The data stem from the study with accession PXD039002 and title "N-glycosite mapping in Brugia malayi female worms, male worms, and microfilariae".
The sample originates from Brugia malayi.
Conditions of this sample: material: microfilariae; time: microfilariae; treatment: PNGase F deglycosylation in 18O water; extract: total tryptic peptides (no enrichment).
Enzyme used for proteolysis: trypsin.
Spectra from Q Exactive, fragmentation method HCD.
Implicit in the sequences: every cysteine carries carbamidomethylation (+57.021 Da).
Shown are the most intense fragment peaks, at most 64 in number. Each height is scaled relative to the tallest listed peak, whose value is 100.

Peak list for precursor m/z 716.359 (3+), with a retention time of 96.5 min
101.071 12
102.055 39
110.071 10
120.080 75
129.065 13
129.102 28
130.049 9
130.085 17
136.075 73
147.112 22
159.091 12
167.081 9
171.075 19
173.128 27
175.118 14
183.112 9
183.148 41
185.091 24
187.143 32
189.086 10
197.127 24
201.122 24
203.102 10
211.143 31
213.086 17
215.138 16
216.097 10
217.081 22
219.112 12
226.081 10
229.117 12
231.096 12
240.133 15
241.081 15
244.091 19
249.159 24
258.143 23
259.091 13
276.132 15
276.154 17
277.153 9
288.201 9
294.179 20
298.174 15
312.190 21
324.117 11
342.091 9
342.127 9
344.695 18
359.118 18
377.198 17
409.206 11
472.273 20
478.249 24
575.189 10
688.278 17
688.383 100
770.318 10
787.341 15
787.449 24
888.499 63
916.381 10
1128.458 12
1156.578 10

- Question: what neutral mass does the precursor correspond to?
  Using (m/z − 1.00728) × 3, the mass is 2146.055 Da.

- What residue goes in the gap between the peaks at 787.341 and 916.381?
  That is a gap of 129.040, so it matches glutamate (E) (residue mass 129.043).

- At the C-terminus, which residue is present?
  Lysine, K.

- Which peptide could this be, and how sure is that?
  TDNEDLVEETITVPLTTEK, probability 99%

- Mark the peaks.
  102.055 (imm E), 129.102 (y1-H2O), 130.085 (y1-NH3), 147.112 (y1), 189.086 (a2), 217.081 (b2), 258.143 (y2-H2O), 276.154 (y2), 294.179 (int(PLT-H2O)), 298.174 (int(TVP)), 312.190 (int(PLT)), 344.695 (y6++), 359.118 (int(DNE)), 377.198 (y3), 478.249 (y4), 575.189 (b5), 688.278 (b6), 688.383 (y6), 770.318 (b7-NH3), 787.341 (b7), 787.449 (y7), 888.499 (y8), 916.381 (b8), 1128.458 (b10-H2O)